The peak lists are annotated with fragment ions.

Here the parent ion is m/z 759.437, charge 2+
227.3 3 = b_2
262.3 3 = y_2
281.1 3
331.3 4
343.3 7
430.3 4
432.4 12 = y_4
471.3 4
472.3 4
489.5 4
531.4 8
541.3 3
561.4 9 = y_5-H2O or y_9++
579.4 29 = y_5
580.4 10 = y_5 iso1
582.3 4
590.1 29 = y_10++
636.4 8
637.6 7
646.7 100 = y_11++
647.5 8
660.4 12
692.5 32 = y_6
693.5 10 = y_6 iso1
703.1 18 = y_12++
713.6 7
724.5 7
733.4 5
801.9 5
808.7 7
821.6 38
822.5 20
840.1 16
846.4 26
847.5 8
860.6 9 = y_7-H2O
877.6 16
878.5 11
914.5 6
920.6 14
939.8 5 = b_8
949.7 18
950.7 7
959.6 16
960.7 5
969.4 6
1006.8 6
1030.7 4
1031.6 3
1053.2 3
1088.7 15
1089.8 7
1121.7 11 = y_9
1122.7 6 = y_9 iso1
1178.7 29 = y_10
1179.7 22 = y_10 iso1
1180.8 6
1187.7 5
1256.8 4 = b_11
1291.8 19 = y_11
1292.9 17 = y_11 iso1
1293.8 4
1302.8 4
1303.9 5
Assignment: LIIGDKE(+57.02)IFGISR - 35%; LIIGD(+57.02)KEIFGISR - 30%; LIIGDK(+57.02)EIFGISR - 10%
Observed mass: 1516.859 Da

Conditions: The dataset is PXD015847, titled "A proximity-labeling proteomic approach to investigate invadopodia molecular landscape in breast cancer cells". The origin of the sample is Homo sapiens. Sample details: strain: MDA-MB-231; material: cells; extract: avidin pulldown of biotinylated proteins. Peptides were produced with trypsin as the protease. Instrument of acquisition: LTQ Orbitrap Velos. Fragment m/z values are accurate only to about 0.5.